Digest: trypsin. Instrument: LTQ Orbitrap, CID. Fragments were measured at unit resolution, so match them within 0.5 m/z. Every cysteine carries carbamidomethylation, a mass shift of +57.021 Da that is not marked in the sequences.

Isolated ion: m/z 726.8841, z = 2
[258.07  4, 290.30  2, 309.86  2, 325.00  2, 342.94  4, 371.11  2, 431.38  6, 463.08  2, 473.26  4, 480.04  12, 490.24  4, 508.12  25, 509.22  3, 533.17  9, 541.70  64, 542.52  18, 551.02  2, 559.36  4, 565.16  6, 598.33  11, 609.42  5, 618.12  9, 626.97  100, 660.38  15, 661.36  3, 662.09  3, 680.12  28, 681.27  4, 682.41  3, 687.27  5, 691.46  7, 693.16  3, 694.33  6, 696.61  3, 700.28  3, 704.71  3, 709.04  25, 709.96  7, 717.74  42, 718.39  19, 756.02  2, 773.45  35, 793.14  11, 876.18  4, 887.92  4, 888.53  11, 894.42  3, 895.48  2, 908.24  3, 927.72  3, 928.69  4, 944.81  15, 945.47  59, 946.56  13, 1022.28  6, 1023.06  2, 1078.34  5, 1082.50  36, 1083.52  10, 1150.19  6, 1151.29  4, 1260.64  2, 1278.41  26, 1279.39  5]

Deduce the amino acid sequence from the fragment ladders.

Precursor (2+) at m/z 726.8841: neutral mass 1451.754 Da.

The y ladder begins at 19.018 (water plus a proton) and is read from the C-terminus:
y ion 431.38: +412.36 = a gap, left open
y ion 559.36: +127.98 = K/Q
y ion 660.38: +101.02 = T
y ion 773.45: +113.07 = L/I
y ion 888.53: +115.08 = D
y ion 945.47: +56.94 = G
y ion 1082.50: +137.03 = H
From the end of the y ladder to the whole peptide (MH+): 370.26 = a gap, left open

Reading the b ions from the N-terminus, with a proton (1.007) as the start:
b ion 258.07: +257.06 = a gap that could be A + W, or C(+57.02) + P, or E + K/Q, or R + T
b ion 371.11: +113.04 = L/I
b ion 508.12: +137.01 = H
b ion 565.16: +57.04 = G
b ion 680.12: +114.96 = D
b ion 793.14: +113.02 = L/I
b ion 894.42: +101.28 = T
b ion 1022.28: +127.86 = K/Q
b ion 1278.41: +256.13 = tentatively K/Q + K/Q
Last b -> MH+ - H2O (whole peptide): 156.34 = R

Together the steps give {257.06}LHGDLT(K/Q){256.13}R, with each open stretch written as its mass. Mass does not tell L from I, so L stands for either.

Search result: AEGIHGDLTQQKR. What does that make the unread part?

- AEG: calculated 257.101, observed 257.06
- QK: calculated 256.154, observed 256.13
The peptide's calculated mass is 1451.748 Da.

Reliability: firm, 99%
Interpreted peaks: 258.07 b3 | 371.11 b4 | 431.38 y3 | 473.26 y8++ | 480.04 a5 | 490.24 b5-H2O | 508.12 b5 | 509.22 b5 13C | 541.70 y9++ | 559.36 y4 | 565.16 b6 | 598.33 y10++ | 626.97 y11++ | 660.38 y5 | 661.36 y5 13C | 662.09 b7-H2O | 680.12 b7 | 681.27 b7 13C | 691.46 y12++ | 717.74 precursor-H2O++ | 773.45 y6 | 793.14 b8 | 888.53 y7 | 894.42 b9 | 895.48 b9 13C | 945.47 y8 | 946.56 y8 13C | 1022.28 b10 | 1082.50 y9 | 1083.52 y9 13C | 1260.64 b12-H2O | 1278.41 b12 | 1279.39 b12 13C